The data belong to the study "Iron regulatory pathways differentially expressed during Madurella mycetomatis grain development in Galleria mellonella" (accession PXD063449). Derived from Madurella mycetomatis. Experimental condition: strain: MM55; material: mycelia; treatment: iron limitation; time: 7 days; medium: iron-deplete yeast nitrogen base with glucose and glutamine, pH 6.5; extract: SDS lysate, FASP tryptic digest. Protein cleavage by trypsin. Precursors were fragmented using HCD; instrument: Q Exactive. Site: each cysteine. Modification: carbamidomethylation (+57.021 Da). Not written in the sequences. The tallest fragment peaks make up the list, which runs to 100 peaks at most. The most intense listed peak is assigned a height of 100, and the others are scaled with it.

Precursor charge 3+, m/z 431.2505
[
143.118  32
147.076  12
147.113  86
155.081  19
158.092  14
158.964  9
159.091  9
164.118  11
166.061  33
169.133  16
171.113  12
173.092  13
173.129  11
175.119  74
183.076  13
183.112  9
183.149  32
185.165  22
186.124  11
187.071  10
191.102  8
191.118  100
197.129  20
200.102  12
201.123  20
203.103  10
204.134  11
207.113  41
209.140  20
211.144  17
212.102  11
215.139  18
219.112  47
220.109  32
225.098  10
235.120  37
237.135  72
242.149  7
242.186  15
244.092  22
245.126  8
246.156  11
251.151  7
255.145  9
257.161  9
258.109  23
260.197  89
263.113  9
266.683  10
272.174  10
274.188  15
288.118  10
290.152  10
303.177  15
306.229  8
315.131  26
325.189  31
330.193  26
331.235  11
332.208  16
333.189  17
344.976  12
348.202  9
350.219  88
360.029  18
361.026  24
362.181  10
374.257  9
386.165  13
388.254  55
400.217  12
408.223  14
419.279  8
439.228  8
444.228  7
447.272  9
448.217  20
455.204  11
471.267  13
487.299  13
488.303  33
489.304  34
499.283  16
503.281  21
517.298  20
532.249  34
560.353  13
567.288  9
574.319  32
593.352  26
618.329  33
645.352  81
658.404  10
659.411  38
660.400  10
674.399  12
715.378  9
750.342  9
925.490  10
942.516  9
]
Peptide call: IVHPLNTEGALK
Confidence: almost certain
Competing matches: none in contention
PTMs: none | Elemental formula: C58H98N16O17 | Precursor error: +0.1 ppm | Share of listed intensity explained: 25% | Bonds covered: 9 of 11 | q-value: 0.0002 | Organism: Madurella mycetomatis | Neutral mass: 1290.730 Da | Specificity: one end was not made by the enzyme | Residues the ladder does not order: I1-H3
Peaks accounted for:
  147.113 y1
  185.165 a2
  242.149 internal GAL
  242.186 y2-18
  258.109 internal EGA
  260.197 y2
  288.118 internal TEG
  325.189 internal PLN
  331.235 y3
  332.208 b3-18
  348.202 internal HPL
  350.219 b3
  388.254 y4
  419.279 a4
  447.272 b4
  499.283 y5-18
  517.298 y5
  560.353 b5
  674.399 b6